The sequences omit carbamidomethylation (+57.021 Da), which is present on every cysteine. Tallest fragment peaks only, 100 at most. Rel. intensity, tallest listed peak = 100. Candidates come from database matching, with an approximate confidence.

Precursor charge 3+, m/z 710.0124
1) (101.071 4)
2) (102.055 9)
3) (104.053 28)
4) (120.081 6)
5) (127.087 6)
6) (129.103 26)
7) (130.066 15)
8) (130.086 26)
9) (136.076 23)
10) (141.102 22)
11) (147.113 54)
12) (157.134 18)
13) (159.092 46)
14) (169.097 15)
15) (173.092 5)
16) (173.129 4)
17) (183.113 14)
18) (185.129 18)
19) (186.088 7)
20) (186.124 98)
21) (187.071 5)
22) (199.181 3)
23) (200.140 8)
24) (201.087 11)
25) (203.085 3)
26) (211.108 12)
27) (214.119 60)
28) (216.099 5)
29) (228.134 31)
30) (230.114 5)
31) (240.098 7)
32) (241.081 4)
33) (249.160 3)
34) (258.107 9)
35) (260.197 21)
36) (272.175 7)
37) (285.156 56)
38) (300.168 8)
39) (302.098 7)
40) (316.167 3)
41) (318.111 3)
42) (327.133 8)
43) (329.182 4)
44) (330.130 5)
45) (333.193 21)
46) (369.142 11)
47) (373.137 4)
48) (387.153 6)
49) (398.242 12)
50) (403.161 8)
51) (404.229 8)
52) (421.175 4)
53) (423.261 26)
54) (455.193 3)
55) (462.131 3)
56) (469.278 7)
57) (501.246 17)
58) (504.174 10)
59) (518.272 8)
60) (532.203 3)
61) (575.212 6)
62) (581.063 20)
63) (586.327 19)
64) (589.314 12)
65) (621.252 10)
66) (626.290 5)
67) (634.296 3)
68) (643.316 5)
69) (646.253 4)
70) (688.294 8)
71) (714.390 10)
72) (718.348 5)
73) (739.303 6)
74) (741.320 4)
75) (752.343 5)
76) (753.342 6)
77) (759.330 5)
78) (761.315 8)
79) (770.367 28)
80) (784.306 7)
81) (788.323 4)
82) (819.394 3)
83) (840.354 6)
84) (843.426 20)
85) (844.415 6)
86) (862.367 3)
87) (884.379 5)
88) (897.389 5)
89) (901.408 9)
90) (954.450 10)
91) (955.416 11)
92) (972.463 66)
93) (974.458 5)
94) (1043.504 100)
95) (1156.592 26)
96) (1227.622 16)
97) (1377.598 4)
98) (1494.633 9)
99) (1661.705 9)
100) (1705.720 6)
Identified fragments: 147.11 (y1); 260.20 (y2); 423.26 (y3); 586.33 (y4); 714.39 (y5); 843.43 (y6); 1043.50 (y8); 1156.59 (y9); 1227.62 (y10); 214.12 (b2); 285.16 (b3); 398.24 (b4); 469.28 (b5); 770.37 (b8); 901.41 (b9); 129.10 (y1-H2O); 130.09 (y1-NH3); 753.34 (b8-NH3); 884.38 (b9-NH3); 955.42 (b10-NH3); 186.12 (a2); 157.13 (internal AI-CO); 173.09 (internal AE-CO); 185.13 (internal AI); 187.07 (internal AD); 201.09 (internal AE); 203.09 (internal MA); 230.11 (internal EQ-CO); 240.10 (internal EQ-H2O); 258.11 (internal EQ); 302.10 (internal DGE); 316.17 (internal MAI); 318.11 (internal GEM); 327.13 (internal YY); 330.13 (internal AEE); 369.14 (internal EEQ-H2O); 373.14 (internal ADGE); 387.15 (internal EEQ); 403.16 (internal EQY-H2O); 421.18 (internal EQY); 455.19 (internal QYY); 101.07 (imm Q); 102.06 (imm E); 104.05 (imm M); 136.08 (imm Y)
ID: NVAIADGEMAIAEEQYYIK
Probability correct: 0.99
Molecular formula: C94H146N22O32S
Error: -1.9 ppm
Share of listed intensity explained: 61%
Backbone bonds with an ion: 14 of 18
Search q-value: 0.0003
Order taken from the database: N1-V2, D6-E8, A12-E13

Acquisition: The sample comes from Trypanosoma brucei. Sample conditions: material: cells; time: bloodstream form. The sample was digested using trypsin. MS used: Q Exactive. Fragments with a clear isotope pattern were recalculated as singly charged ions.